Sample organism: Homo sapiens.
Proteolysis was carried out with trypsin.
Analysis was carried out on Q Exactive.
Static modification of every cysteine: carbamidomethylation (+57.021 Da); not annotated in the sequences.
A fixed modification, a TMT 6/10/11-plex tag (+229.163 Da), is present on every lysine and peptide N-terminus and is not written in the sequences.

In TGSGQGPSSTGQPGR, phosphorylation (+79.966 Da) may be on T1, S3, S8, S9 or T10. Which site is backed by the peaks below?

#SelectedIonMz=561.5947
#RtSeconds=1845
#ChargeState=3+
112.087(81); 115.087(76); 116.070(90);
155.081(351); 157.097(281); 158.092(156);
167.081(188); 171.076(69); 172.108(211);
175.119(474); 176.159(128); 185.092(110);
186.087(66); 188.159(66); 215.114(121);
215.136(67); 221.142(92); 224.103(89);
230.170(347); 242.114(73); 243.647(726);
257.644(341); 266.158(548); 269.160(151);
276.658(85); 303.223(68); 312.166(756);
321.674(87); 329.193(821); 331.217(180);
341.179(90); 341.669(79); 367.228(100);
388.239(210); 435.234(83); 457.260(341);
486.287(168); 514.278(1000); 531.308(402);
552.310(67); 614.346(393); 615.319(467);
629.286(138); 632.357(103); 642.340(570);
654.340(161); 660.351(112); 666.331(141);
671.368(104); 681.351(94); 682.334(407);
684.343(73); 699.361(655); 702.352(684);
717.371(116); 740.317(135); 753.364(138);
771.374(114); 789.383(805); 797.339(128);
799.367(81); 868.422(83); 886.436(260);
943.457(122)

The modified residue is S3: TGS(ph)GQGPSSTGQPGR. The observation of b1 at 331.217 and b2 at 388.239 is consistent with S3 and inconsistent with T1. What is seen for b5 at 740.317, y8 at 789.383 and y9 at 886.436 fits S3 and does not fit S8. S3, not S9, is consistent with y7 at 702.352, y8 at 789.383 and y9 at 886.436.

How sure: 0.99
Peak labels: 112.087 is imm. R-NH3, 155.081 is int GP, 157.097 is int PS-CO, 158.092 is y1-NH3, 167.081 is int PS-H2O, 175.119 is y1, 185.092 is int PS, 186.087 is int GQ, 215.114 is y2-NH3, 224.103 is int GPS-H2O, 230.170 is cleaved tag, 242.114 is int GPS, 303.223 is a1, 312.166 is y3-NH3, 329.193 is y3, 331.217 is b1, 388.239 is b2, 514.278 is y5, 615.319 is y6, 642.340 is b5-H3PO4, 684.343 is y7-H2O, 699.361 is b6-H3PO4, 702.352 is y7, 740.317 is b5, 771.374 is y8-H2O, 789.383 is y8, 797.339 is b6, 868.422 is y9-H2O, 886.436 is y9, 943.457 is y10